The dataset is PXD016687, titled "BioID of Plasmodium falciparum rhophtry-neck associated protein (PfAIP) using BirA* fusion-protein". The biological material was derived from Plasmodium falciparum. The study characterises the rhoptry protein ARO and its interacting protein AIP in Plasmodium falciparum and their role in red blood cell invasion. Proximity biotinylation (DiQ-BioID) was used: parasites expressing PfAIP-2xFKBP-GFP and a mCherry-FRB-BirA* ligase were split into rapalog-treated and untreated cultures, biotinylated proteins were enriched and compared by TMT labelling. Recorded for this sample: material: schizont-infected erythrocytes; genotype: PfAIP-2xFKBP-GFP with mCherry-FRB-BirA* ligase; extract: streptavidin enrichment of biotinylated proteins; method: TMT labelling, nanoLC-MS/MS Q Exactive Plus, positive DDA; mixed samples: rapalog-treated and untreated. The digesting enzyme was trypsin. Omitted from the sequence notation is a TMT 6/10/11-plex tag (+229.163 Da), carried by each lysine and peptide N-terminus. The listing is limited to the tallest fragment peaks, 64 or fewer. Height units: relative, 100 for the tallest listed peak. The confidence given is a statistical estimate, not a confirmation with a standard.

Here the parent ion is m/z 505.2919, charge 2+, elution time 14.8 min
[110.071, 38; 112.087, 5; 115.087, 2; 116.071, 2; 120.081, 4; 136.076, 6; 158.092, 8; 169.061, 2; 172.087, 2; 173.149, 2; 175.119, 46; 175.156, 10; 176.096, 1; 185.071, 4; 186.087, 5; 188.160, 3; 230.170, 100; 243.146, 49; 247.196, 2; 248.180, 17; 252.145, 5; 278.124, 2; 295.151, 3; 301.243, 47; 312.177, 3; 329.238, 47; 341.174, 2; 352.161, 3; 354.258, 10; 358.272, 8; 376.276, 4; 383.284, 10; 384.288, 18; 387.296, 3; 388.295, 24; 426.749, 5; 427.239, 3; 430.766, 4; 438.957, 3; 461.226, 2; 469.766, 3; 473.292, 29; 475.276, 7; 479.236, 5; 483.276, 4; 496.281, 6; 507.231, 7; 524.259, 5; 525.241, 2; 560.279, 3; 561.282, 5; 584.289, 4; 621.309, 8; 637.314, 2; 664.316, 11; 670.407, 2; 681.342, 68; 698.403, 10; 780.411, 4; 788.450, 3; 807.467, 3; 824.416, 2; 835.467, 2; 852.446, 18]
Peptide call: VPGGGTHR
Est. probability: 0.80
Explained peaks: 110.071 (Imm-H) | 112.087 (Imm-R-NH3) | 158.092 (y1-NH3) | 175.119 (y1) | 230.170 (whole tag) | 295.151 (y2-NH3) | 301.243 (a1) | 312.177 (y2) | 329.238 (b1) | 341.174 (y7^2) | 496.281 (precursor-H2O^2) | 507.231 (PGGGTH internal) | 584.289 (y6) | 664.316 (y7-NH3) | 670.407 (a6) | 681.342 (y7) | 698.403 (b6) | 807.467 (a7) | 835.467 (b7)